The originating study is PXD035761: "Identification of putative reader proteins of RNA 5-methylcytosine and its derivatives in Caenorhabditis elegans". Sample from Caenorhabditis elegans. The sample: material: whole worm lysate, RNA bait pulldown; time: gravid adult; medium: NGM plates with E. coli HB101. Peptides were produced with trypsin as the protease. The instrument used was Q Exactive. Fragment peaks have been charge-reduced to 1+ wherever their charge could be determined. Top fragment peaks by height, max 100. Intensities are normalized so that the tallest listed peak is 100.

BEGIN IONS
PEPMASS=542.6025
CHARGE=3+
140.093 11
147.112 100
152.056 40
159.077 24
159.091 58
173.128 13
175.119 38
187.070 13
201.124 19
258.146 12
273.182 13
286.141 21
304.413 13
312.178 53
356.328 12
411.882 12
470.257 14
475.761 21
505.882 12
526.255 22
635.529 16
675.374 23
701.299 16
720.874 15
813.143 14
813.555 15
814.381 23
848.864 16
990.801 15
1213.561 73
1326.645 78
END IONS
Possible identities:
- DAILGDVQHQESWK [fairly high]
Mods: none
Theoretical neutral mass: 1624.7845 Da
Intensity explained: 49%
Backbone bonds with an ion: 6 of 13
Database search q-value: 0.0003
Source protein: Kettin homolog (ketn-1, V6CLP5)
Fragment ions: 147.112 is y1; 814.381 is y6; 1213.561 is y10; 1326.645 is y11; 187.070 is b2; 470.257 is b5; 159.077 is a2; 286.141 is internal LGD; 159.091 is immonium W